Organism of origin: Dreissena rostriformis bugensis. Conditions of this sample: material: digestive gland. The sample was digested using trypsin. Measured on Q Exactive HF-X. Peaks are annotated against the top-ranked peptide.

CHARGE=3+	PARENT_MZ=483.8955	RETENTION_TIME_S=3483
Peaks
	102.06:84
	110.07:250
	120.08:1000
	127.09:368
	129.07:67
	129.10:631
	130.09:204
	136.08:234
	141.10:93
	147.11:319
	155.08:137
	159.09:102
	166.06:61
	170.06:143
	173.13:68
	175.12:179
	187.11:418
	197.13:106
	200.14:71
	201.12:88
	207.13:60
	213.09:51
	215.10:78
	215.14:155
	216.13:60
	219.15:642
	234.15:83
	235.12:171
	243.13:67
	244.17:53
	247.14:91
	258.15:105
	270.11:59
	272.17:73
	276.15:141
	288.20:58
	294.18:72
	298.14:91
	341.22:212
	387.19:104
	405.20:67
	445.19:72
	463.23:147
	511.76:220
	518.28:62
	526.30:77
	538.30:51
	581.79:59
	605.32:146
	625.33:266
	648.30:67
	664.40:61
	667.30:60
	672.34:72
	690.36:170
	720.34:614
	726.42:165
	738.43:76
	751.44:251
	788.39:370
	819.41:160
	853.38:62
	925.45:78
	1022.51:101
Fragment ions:
175.12 → y1
538.30 → y4
625.33 → y5
788.39 → y6
925.45 → y7
463.23 → y7^2
1022.51 → y8
511.76 → y8^2
648.30 → y11^2
155.08 → b2
270.11 → b3
581.79 → y10-H2O^2
127.09 → a2
110.07 → Imm-H
136.08 → Imm-Y
Plausible peptides:
1) GPDGTPHYSLYSR 99%
Modifications: none; Molecular formula: C64H92N18O21; Bonds covered: 8 of 12; Observed mass: 1448.665 Da; Specificity: one end was not made by the enzyme